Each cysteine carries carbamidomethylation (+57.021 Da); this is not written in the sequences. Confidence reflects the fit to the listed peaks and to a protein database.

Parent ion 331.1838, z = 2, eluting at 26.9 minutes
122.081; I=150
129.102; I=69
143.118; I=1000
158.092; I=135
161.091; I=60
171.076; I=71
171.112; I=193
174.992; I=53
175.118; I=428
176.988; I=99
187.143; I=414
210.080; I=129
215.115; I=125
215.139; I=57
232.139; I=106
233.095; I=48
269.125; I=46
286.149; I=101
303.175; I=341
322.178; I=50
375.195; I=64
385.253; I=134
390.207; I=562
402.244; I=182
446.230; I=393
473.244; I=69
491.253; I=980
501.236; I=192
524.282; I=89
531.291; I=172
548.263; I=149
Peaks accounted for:
143.118	a2
158.092	y1-NH3
171.112	b2
175.118	y1
187.143	int LT-CO
215.115	y2-NH3
215.139	int LT
232.139	y2
286.149	y3-NH3
303.175	y3
322.178	precursor-H2O^2
390.207	y4
473.244	y5-H2O
491.253	y5
Best candidate: GLTSAGR 99%
Mods: none | Formula: C26H48N10O10 | Mass error: -3.7 ppm | Matched intensity: 68% | Bond coverage: 5 of 6 | Observed mass: 660.353 Da

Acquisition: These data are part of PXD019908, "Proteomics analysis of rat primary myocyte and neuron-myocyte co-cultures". Sample source (organism): Rattus norvegicus. Proteins were proteolysed with trypsin. Spectra from Q Exactive.